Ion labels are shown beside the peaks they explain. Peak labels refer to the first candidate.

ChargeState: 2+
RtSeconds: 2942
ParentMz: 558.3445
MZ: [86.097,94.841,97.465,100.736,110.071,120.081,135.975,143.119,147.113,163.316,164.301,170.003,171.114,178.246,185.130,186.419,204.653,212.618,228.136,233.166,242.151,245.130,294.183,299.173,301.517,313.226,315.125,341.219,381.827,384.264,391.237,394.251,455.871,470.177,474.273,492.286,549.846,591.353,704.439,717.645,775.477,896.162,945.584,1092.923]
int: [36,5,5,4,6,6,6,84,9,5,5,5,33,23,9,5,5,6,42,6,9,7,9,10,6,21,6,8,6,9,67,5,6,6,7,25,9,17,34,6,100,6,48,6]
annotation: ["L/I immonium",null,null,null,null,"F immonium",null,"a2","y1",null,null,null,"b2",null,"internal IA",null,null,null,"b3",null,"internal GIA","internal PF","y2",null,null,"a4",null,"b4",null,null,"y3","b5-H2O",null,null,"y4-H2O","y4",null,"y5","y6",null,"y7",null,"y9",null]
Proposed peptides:
* GLGIALVTPFK, probability 99%
Backbone bonds with an ion: 9 of 10; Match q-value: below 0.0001; Source protein: 4-hydroxy-tetrahydrodipicolinate synthase (dapA, A0A2M8M7C7); Position in protein: 7-17; Organism: Prevotella intermedia; Neutral mass: 1114.674 Da; Order taken from the database: G1-L2

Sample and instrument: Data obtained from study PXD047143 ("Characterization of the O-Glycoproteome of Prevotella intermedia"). The sample was sourced from Prevotella intermedia ATCC 25611 = DSM 20706. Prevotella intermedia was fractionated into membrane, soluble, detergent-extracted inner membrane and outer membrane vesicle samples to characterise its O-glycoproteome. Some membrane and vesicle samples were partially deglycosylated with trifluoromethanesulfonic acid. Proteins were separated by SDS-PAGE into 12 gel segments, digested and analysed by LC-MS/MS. Cells lysed and fractionated; SDS-PAGE into 12 gel segments, in-gel trypsin digestion; Dionex UHPLC with Orbitrap Fusion Lumos, FAIMS, HCD/CID/ETD/EThcD. Sample details: strain: ATCC 25611. Cleaved with trypsin. MS instrument: Orbitrap Fusion Lumos.